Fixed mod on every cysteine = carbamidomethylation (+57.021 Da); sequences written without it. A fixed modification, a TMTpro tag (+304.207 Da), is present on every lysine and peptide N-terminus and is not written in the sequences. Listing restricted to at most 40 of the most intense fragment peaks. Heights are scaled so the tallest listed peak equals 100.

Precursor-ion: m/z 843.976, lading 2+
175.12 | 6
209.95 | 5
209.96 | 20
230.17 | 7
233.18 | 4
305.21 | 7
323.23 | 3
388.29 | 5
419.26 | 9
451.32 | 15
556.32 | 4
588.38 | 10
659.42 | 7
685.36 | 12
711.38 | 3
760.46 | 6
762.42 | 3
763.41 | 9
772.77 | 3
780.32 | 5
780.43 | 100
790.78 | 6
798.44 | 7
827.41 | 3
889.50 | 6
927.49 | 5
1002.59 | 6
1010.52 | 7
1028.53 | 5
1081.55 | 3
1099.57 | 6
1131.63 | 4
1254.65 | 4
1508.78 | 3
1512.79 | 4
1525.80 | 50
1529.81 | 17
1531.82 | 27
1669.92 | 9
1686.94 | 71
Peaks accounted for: 451.32 [y1]; 588.38 [y2]; 659.42 [y3]; 760.46 [y4]; 889.50 [y5]; 1002.59 [y6]; 1131.63 [y7]; 419.26 [b1]; 556.32 [b2]; 685.36 [b3]; 798.44 [b4]; 927.49 [b5]; 1028.53 [b6]; 1099.57 [b7]; 780.43 [b4-H2O]; 1010.52 [b6-H2O]; 1081.55 [b7-H2O]; 1686.94 [precursor]; 305.21 [intact tag]
Likeliest peptide: NHEIETAHK (99%)
Modified residues: only the fixed ones; Monoisotopic mass: 1685.9346 Da; Share of listed intensity explained: 60%; Organism: Python bivittatus; Observed mass: 1685.937 Da

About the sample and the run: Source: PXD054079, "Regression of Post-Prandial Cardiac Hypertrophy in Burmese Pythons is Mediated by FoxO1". Source species: Python bivittatus. Recorded for this sample: material: heart ventricle tissue; mixed: pooled feeding timepoints (TMT multiplex). Digestion: trypsin. The data come from Q Exactive HF-X. Multiply charged fragments may be listed at their singly charged m/z, since the data were charge-deconvoluted.